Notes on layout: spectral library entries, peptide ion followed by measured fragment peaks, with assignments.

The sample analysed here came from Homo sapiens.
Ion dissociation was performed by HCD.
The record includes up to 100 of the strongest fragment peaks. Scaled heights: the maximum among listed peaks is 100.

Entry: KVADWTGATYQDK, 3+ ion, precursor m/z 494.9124
110.071	3	?
115.086	2	?
120.081	4	?
129.066	2	?
129.095	2	?
129.103	35	y1-H2O+
130.057	5	?
130.065	100	?
130.086	5	y1-NH3+
136.076	21	imm. Y
136.084	2	?
139.053	2	?
141.065	2	?
142.086	3	?
145.992	2	?
147.113	15	y1+
155.118	2	?
159.077	6	?
159.091	7	imm. W
169.097	3	?
175.119	5	?
186.090	3	?
187.071	4	?
187.108	52	?
188.563	2	?
193.120	2	?
198.092	3	?
201.123	5	?
215.102	7	?
226.121	3	?
234.431	2	?
235.108	17	?
242.151	3	?
262.141	7	y2+
281.199	3	b3-H2O+
286.139	4	int VAD
292.132	4	?
368.230	6	?
372.189	6	y3-H2O+
373.173	5	y3-NH3+
390.198	7	y3+
414.237	12	b4+
431.263	4	?
459.811	16	?
477.823	16	?
479.978	6	?
543.287	5	?
553.261	32	y4+
554.294	20	?
572.311	11	?
583.293	3	?
600.311	21	b5+
620.315	5	?
654.309	38	y5+
702.375	7	?
707.335	4	y6-H2O+
725.347	12	y6+
758.382	14	b7+
764.358	22	y7-H2O+
772.408	12	?
773.409	15	?
782.369	41	y7+
787.409	5	?
829.416	4	b8+
1402.875	5	?
How sure: confident, 99%